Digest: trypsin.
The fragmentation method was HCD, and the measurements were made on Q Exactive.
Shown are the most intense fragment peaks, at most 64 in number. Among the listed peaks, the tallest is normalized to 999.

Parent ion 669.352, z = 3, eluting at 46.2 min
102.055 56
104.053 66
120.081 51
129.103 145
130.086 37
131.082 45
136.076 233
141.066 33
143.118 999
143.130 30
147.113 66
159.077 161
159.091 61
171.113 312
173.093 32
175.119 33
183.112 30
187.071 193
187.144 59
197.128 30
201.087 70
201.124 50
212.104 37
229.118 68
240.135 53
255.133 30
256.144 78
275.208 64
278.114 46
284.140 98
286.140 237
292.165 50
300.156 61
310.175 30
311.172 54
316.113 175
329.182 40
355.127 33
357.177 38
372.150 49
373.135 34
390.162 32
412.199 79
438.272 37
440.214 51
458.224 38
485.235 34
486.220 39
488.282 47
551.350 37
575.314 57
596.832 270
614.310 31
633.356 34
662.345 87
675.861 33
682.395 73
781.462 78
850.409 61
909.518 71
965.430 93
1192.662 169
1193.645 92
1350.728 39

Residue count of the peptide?
A total of 18 residues.

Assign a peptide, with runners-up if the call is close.
- GIDAEVASAPWQVMLYKK	confident

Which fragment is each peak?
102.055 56 imm(E)
104.053 66 imm(M)
120.081 51 ?
129.103 145 y1-H2O
130.086 37 y1-NH3
131.082 45 internal AS-CO
136.076 233 imm(Y)
141.066 33 internal AS-H2O
143.118 999 a2
143.130 30 ?
147.113 66 y1
159.077 161 internal AS
159.091 61 imm(W)
171.113 312 b2
173.093 32 internal AE-CO
175.119 33 ?
183.112 30 ?
187.071 193 internal DA
187.144 59 ?
197.128 30 ?
201.087 70 internal AE
201.124 50 internal ID-CO
212.104 37 ?
229.118 68 internal ID
240.135 53 ?
255.133 30 ?
256.144 78 internal PW-CO
275.208 64 y2
278.114 46 ?
284.140 98 internal PW
286.140 237 b3
292.165 50 internal YK
300.156 61 internal IDA
310.175 30 ?
311.172 54 ?
316.113 175 internal DAE
329.182 40 a4
355.127 33 ?
357.177 38 b4
372.150 49 ?
373.135 34 ?
390.162 32 ?
412.199 79 internal PWQ
438.272 37 y3
440.214 51 ?
458.224 38 a5
485.235 34 ?
486.220 39 b5
488.282 47 ?
551.350 37 y4
575.314 57 ?
596.832 270 y9^2+
614.310 31 ?
633.356 34 ?
662.345 87 ?
675.861 33 y11^2+
682.395 73 y5
781.462 78 y6
850.409 61 ?
909.518 71 y7
965.430 93 ?
1192.662 169 y9
1193.645 92 ?
1350.728 39 y11

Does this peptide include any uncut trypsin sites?
Missed cleavages: 1; C-terminal to K17.

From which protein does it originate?
Prothrombin (LOC106561958, A0A1S3KUC3), residues 364 to 381; the same sequence is also encoded elsewhere (other genes: 1).

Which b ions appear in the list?
b2, b3, b4 and b5.